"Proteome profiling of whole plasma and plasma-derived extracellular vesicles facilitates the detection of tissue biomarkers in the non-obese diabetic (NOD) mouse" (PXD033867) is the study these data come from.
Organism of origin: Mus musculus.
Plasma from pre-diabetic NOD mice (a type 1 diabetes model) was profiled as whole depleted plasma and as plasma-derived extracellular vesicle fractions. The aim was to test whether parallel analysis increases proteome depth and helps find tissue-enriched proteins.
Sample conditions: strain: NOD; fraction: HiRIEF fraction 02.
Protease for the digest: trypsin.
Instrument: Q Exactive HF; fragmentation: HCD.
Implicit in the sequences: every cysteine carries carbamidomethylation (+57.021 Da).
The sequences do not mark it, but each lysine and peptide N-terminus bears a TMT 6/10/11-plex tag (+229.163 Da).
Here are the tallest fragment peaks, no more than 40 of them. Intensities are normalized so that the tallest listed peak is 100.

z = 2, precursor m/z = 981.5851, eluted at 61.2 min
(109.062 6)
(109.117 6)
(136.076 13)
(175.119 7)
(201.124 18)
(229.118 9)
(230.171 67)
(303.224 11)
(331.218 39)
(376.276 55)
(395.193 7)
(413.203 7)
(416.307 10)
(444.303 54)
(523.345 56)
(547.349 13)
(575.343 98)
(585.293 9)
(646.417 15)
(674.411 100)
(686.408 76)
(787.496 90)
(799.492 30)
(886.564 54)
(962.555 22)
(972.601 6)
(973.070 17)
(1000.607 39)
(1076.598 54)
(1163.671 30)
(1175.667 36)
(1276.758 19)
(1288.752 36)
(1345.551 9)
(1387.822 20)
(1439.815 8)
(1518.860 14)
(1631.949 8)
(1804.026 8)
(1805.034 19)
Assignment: TLMVLVNYIYFK
ID confidence: secure
Modifications: only the fixed ones
Elemental formula: C90[13C]8H154N16[15N]2O21S
Precursor error: +4.6 ppm
Matched intensity: 91%
Order taken from the database: none
Assigned peaks: 376.28 y1, 523.35 y2, 686.41 y3, 799.49 y4, 962.56 y5, 1076.60 y6, 1175.67 y7, 1288.75 y8, 1387.82 y9, 1518.86 y10, 1631.95 y11, 331.22 b1, 444.30 b2, 575.34 b3, 674.41 b4, 787.50 b5, 886.56 b6, 1000.61 b7, 1163.67 b8, 1276.76 b9, 1439.82 b10, 303.22 a1, 416.31 a2, 547.35 a3, 646.42 a4, 973.07 p-NH3²⁺, 136.08 imm. Y, 230.17 intact tag